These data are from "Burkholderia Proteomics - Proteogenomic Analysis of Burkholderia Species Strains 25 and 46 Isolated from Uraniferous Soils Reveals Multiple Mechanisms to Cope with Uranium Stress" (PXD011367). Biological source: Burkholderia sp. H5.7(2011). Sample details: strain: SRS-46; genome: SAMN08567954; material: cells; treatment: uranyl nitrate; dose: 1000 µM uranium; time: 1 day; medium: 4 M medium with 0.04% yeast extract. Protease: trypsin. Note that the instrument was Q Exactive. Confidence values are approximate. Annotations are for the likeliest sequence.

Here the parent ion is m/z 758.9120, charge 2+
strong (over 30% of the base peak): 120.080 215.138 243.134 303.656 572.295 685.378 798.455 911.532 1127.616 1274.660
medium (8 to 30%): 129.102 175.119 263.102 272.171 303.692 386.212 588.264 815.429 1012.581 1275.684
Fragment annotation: y1 +R at 175.119, y2 +P at 272.171, y3 +N at 386.212, y4 +W at 572.295, y5 +L at 685.378, y6 +L at 798.455, y7 +L at 911.532, y8 +T at 1012.581, y9 +D at 1127.616, b2 +EL at 243.134, b5-H2O at 588.264, a2 at 215.138, int(FD) at 263.102, immonium F at 120.080
Top hit: ELFDTLLLWNPR
Confidence in the match: secure, 99%
Mods: none
Error: +0.6 ppm
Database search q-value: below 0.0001
Order not shown by the fragments: E1-L2